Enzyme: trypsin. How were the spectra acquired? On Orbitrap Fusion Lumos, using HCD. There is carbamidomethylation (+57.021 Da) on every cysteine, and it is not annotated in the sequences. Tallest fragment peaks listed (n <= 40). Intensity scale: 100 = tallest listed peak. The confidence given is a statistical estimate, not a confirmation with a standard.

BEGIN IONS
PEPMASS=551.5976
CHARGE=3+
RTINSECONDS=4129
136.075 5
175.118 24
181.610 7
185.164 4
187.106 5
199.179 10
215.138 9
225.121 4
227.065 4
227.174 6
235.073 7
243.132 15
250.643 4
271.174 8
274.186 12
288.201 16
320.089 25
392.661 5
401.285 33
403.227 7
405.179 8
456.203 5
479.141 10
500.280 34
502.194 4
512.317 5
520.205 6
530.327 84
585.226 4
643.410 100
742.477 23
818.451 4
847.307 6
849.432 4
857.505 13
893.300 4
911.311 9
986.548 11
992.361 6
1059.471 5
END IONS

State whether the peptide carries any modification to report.
Yes. What should be reported: oxidation on M3 and oxidation on M6.

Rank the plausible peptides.
1. GDM(ox)LSM(ox)EDVLEILR - high

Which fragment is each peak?
175.118 y1 +R, 288.201 y2 +L, 401.285 y3 +I, 530.327 y4 +E, 643.410 y5 +L, 742.477 y6 +V, 857.505 y7 +D, 986.548 y8 +E, 320.089 b3 +GDM(ox), 520.205 b5 +LS, 911.311 b8 +M(ox)ED, 271.174 y2-NH3, 512.317 y4-H2O, 456.203 b5-CH4SO, 502.194 b5-H2O, 847.307 b8-CH4SO, 893.300 b8-H2O, 992.361 b9-H2O, 199.179 internal IL-CO, 215.138 internal LE-CO, 225.121 internal LE-H2O, 227.174 internal IL, 235.073 internal SM(ox), 243.132 internal LE, 479.141 internal SM(ox)ED

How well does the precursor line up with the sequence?
The mass error is -5.3 ppm, as the calculated m/z is 551.6005.